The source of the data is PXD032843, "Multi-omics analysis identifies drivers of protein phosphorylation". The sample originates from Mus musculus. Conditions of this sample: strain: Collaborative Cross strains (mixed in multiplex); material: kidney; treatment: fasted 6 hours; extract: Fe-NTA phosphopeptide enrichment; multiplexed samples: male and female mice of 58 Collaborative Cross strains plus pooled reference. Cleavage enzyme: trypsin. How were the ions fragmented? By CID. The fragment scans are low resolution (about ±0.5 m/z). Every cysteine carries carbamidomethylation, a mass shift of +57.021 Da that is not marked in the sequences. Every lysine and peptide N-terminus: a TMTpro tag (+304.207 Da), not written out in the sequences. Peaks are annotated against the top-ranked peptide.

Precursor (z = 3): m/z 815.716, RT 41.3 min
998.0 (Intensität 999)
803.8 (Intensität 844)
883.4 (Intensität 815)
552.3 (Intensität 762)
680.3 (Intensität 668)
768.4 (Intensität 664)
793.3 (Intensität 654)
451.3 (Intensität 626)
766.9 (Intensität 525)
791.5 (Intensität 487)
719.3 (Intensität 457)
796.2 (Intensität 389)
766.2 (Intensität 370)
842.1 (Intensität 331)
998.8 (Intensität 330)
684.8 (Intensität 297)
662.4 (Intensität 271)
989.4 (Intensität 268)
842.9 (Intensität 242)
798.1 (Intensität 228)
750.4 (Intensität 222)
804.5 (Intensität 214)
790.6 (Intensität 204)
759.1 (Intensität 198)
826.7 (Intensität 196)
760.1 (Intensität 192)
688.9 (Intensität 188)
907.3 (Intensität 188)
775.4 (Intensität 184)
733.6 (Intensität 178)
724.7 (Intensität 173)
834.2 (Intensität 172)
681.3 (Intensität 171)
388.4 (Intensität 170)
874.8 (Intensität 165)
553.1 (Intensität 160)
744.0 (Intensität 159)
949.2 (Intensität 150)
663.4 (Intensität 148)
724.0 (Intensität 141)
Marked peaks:
mz,ion
451.3,y1 +K
552.3,y2 +T
680.3,y3 +Q
793.3,y4 +I
733.6,b11++
826.7,b13++ +SV
883.4,b14++ +I
998.0,b16++ +QT
775.4,y4-H2O
684.8,b11-H3PO4++
724.7,b11-H2O++
768.4,b12-H2O++
834.2,b14-H3PO4++
949.2,b16-H3PO4++
553.1,y2 iso1
681.3,y3 iso1
Top candidate: DSGTMGS[Phospho]DSDESVIQTK [35%] or DSGTMGSDS[Phospho]DESVIQTK [25%] or DS[Phospho]GTMGSDSDESVIQTK [15%] or DSGTMGSDSDES[Phospho]VIQTK [10%]
Precursor neutral mass: 2444.126 Da